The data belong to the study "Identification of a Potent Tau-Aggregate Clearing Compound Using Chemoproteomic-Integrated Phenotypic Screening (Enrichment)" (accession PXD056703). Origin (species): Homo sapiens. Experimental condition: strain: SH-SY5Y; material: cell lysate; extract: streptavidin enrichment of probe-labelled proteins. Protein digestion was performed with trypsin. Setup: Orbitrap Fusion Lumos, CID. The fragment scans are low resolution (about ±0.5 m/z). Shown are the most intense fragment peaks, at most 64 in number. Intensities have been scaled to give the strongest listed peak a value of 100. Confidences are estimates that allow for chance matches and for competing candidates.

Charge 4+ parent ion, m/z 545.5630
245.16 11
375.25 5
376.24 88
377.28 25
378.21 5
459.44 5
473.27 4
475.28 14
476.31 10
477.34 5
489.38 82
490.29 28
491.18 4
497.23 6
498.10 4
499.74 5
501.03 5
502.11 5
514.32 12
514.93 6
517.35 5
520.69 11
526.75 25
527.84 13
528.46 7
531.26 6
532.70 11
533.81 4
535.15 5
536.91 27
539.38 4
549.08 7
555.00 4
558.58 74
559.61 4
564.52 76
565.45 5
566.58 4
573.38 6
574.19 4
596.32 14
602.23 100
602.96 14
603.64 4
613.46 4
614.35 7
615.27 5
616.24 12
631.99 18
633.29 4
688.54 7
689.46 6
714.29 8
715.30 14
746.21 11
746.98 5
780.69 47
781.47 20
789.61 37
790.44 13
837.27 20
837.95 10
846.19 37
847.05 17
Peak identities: y1 376.24, y2 489.38, y2++ 245.16, b11++ 631.99, b12++ 688.54, b13++ 746.21, b14++ 789.61, b14+++ 526.75, b15++ 846.19, b15+++ 564.52, b4-NH3 475.28, y3 or b16+++ 602.23, y1 isotope 377.28, y2 isotope 490.29
Sequences that fit:
- HLQLAIRGDEELDSLIK[TMT6plex] (confident)
Modifications: a TMT 6/10/11-plex tag on K17 | Monoisotopic mass: 2178.2211 Da | Matched intensity: 53% | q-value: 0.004 | Stretches of unproven order: H1-E11